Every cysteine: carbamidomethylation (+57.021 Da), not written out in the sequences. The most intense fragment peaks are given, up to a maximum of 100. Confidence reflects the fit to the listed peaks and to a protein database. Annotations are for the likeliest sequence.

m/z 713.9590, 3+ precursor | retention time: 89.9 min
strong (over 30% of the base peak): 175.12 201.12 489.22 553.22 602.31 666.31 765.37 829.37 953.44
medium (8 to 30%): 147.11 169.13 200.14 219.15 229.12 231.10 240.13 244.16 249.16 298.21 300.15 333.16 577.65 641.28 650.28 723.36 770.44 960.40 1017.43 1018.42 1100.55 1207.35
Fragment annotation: 175.12 [y1], 553.22 [y4], 666.31 [y5], 829.37 [y6], 960.40 [y7], 1017.43 [y8], 489.22 [y4-64], 602.31 [y5-64], 765.37 [y6-64]
Candidate: ANFEGECSEVGMYLCM[Oxidation]AR (90%)
Elemental formula: C87H134N24O31S4 | Matched intensity: 49% | Bonds covered: 6 of 17

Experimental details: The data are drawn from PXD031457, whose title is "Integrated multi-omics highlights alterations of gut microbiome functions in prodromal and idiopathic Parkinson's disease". The sample: organism: human gut metagenome; material: feces. The sample was digested using trypsin. Note that the instrument was Q Exactive HF.